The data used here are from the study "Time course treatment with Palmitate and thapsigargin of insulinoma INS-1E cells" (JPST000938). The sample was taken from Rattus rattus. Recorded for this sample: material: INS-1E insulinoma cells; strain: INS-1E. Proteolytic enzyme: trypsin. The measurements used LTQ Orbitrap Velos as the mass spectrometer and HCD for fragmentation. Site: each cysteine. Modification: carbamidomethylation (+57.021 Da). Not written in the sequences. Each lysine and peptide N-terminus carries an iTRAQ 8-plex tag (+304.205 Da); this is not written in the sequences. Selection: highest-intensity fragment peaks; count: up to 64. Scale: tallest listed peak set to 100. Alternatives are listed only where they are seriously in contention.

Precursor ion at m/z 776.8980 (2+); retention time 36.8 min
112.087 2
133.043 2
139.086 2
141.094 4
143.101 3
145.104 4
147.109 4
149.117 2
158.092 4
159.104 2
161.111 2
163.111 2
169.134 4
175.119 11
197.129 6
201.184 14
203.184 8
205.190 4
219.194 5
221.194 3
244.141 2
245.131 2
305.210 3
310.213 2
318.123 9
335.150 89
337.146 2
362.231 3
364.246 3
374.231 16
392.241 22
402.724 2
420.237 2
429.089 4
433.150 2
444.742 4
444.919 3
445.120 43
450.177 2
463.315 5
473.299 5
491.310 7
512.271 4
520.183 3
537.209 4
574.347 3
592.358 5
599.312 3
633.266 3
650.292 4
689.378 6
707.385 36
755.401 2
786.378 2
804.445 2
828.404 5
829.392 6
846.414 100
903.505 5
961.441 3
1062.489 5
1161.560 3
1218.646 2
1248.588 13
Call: SVTDPVLSDCR - firm
Molecular formula: C57[13C]7H109N18[15N]O23S
Calculated monoisotopic mass: 1551.7870 Da
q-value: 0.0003
Order taken from the database: none
What each peak is:
R-NH3 immonium 112.087
C(cam) immonium 133.043
y_1-NH3+ 158.092
int PV-CO 169.134
y_1+ 175.119
int PV 197.129
cleaved tag 305.210
int PVL 310.213
y_2-NH3+ 318.123
y_2+ 335.150
a_1+ 364.246
b_1+ 392.241
y_3-NH3+ 433.150
y_3+ 450.177
a_2+ 463.315
b_2-H2O+ 473.299
b_2+ 491.310
int PVLSD 512.271
y_4-NH3+ 520.183
y_4+ 537.209
b_3-H2O+ 574.347
b_3+ 592.358
y_5-NH3+ 633.266
y_5+ 650.292
b_4-H2O+ 689.378
b_4+ 707.385
b_5+ 804.445
y_7-H2O+ 828.404
y_7-NH3+ 829.392
y_7+ 846.414
b_6+ 903.505
y_8+ 961.441
y_9+ 1062.489
y_10+ 1161.560
b_9+ 1218.646